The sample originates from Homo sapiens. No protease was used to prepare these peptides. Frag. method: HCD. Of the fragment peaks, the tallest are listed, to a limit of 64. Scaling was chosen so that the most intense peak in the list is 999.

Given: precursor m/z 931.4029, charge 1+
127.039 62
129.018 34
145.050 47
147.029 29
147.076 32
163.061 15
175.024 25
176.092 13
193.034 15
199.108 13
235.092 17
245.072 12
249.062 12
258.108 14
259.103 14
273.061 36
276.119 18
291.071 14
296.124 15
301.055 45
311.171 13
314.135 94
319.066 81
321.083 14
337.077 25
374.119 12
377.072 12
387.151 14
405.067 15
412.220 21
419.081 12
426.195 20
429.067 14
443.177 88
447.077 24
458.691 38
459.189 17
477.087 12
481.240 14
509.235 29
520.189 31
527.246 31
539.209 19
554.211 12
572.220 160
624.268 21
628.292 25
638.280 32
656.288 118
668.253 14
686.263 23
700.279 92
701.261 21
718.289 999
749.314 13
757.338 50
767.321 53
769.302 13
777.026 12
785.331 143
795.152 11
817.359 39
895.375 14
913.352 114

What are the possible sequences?
  GGVPTDEEQ: very strong

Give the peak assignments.
718.289 (y6); 572.220 (PTDEE internal); 785.331 (b8); 656.288 (b7); 314.135 (PTD internal); 700.279 (y6-H2O); 443.177 (PTDE internal); 767.321 (b8-H2O); 757.338 (a8); 817.359 (y7); 147.076 (y1); 638.280 (b7-H2O); 527.246 (b6); 520.189 (y4); 509.235 (b6-H2O); 628.292 (a7); 701.261 (y6-NH3); 412.220 (b5); 276.119 (y2); 296.124 (PTD-H2O internal); 387.151 (y3-H2O); 258.108 (y2-H2O); 311.171 (b4); 199.108 (PT internal); 374.119 (DEE internal)

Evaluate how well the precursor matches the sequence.
With a calculated m/z of 931.4003, the error comes to +2.8 ppm.